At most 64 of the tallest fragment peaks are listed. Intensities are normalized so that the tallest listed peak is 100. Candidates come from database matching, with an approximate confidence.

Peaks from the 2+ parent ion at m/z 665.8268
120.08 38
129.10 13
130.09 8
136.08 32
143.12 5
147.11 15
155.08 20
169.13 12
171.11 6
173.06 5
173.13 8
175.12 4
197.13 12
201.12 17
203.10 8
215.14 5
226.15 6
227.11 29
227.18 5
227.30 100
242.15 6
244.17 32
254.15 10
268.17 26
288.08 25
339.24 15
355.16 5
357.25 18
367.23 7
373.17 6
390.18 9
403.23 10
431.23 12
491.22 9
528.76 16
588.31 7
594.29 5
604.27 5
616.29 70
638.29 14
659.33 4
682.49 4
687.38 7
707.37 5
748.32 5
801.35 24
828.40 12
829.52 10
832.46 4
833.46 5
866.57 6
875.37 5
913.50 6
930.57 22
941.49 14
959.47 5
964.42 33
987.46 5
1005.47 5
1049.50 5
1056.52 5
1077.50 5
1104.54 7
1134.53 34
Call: VPGLYYFTYHA
Reliability: 0.99
Modifications: none
Elemental formula: C67H87N13O16
Theoretical neutral mass: 1329.6394 Da
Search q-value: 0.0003
Source protein: Complement C1q subcomponent subunit B (C1QB, P02746)
Position in protein: 164-174
Protein's organism: Homo sapiens
Observed mass: 1329.639 Da
Ion assignments: 120.08 = immonium F, 136.08 = immonium Y, 143.12 = int. GL-CO, 155.08 = int. PG, 169.13 = a2, 171.11 = int. GL, 197.13 = b2, 226.15 = a3, 227.11 = y2, 254.15 = b3, 268.17 = int. PGL, 339.24 = a4, 367.23 = b4, 390.18 = y3, 431.23 = int. PGLY, 491.22 = y4, 594.29 = int. PGLYY, 616.29 = y10++, 638.29 = y5, 801.35 = y6, 964.42 = y7, 1077.50 = y8, 1104.54 = b9, 1134.53 = y9

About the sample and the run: The sample was obtained from Homo sapiens. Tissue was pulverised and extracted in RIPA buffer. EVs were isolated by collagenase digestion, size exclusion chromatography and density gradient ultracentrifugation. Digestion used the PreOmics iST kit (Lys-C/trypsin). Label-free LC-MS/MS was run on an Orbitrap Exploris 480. Protein cleavage by trypsin. Fragment spectra were generated by HCD and measured on Orbitrap Exploris 480.